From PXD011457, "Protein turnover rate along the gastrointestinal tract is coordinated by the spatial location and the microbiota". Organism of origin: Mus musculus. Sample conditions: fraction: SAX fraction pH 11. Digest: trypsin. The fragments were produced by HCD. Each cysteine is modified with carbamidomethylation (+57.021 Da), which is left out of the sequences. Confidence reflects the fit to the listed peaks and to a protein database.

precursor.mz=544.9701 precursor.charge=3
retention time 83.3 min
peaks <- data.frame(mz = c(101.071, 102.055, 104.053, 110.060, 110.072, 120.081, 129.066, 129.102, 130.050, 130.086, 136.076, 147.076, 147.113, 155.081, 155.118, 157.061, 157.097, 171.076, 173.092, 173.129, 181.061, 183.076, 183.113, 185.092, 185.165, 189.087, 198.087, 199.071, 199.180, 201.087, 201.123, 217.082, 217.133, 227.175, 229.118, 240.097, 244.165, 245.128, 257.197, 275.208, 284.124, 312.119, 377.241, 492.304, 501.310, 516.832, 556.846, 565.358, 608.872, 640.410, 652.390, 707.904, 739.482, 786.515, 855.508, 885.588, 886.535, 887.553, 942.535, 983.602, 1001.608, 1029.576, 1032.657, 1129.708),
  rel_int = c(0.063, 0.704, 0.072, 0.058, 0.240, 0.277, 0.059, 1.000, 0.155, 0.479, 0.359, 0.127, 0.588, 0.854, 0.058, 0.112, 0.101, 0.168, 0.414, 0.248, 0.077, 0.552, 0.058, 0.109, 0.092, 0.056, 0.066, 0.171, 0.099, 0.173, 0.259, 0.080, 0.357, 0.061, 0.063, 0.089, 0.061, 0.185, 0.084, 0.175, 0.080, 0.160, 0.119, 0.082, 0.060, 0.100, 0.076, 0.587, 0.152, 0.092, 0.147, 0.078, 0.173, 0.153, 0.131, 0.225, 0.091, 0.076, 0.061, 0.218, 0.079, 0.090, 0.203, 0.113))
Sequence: EAESSPFVERLLKK
Chance of being right: 0.99
Modifications: none
Elemental formula: C73H121N19O23
Monoisotopic mass: 1631.8883 Da
Share of listed intensity explained: 65%
Backbone bonds with an ion: 9 of 13
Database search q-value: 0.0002
Protein: Endoplasmin (Hsp90b1, P08113)
Location: 548-561
Neutral mass: 1631.888 Da
Residues the ladder does not order: E1-A2, E9-L12
Ions assigned: {"y(1)": 147.11, "y(2)": 275.21, "y(6)": 786.52, "y(7)": 885.59, "y(8)": 1032.66, "y(8) 2+": 516.83, "y(9)": 1129.71, "y(9) 2+": 565.36, "y(10) 2+": 608.87, "y(11) 2+": 652.39, "b(2)": 201.09, "y(1)-H2O": 129.10, "y(1)-NH3": 130.09, "y(2)-H2O": 257.20, "y(9)-NH3 2+": 556.85, "y(12)-H2O 2+": 707.90, "b(2)-H2O": 183.08, "b(3)-H2O": 312.12, "a(1)": 102.06, "a(2)": 173.09, "internal SP-CO": 157.10, "internal SP": 185.09, "internal ES-CO": 189.09, "internal ES-H2O": 199.07, "internal LL-CO": 199.18, "internal VE-CO": 201.12, "internal ES": 217.08, "internal PF-CO": 217.13, "internal LL": 227.18, "internal VE": 229.12, "internal PF": 245.13, "immonium F": 120.08}